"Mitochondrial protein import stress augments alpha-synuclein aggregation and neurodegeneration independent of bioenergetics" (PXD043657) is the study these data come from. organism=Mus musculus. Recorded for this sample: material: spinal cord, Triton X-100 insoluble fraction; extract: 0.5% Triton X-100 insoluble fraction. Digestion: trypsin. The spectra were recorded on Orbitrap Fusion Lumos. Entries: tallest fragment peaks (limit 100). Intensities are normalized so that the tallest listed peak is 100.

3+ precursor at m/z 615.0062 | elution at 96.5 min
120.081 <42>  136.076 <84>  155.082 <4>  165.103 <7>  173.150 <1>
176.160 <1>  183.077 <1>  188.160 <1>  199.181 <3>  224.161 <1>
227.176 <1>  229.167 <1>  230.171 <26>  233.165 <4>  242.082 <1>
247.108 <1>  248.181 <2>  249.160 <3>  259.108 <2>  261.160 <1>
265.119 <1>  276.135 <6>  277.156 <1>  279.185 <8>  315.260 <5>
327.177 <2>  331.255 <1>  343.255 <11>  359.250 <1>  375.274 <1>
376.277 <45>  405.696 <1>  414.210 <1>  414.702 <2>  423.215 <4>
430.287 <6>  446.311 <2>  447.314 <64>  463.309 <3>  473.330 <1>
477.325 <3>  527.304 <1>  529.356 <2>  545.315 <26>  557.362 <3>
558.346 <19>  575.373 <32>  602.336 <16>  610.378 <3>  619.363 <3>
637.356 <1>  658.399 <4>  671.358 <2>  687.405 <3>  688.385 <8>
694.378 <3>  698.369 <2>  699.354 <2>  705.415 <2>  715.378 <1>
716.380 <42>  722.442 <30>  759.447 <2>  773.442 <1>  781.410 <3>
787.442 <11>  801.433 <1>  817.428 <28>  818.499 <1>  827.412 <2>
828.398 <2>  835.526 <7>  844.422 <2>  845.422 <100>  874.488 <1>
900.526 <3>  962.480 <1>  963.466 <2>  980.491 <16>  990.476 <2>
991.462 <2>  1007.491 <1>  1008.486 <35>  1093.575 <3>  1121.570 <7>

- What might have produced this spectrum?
  (tmt)-LSDGNEYLFQAK(tmt), probability 99%

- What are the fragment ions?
  120.081  imm. F
136.076  imm. Y
224.161  y2++
230.171  cleaved tag
233.165  LF-CO internal
249.160  YL-CO internal
261.160  LF internal
276.135  FQ internal
277.156  YL internal
315.260  a1
343.255  b1
359.250  y1-NH3
376.277  y1
430.287  b2
447.314  y2
527.304  b3-H2O
545.315  b3
557.362  y3-H2O
558.346  y3-NH3
575.373  y3
602.336  b4
688.385  a5
698.369  b5-H2O
699.354  b5-NH3
705.415  y4-NH3
716.380  b5
722.442  y4
817.428  a6
818.499  y5-NH3
827.412  b6-H2O
828.398  b6-NH3
835.526  y5
845.422  b6
980.491  a7
990.476  b7-H2O
991.462  b7-NH3
1008.486  b7
1093.575  a8
1121.570  b8

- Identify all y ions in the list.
  y1, y2, y3, y4 and y5.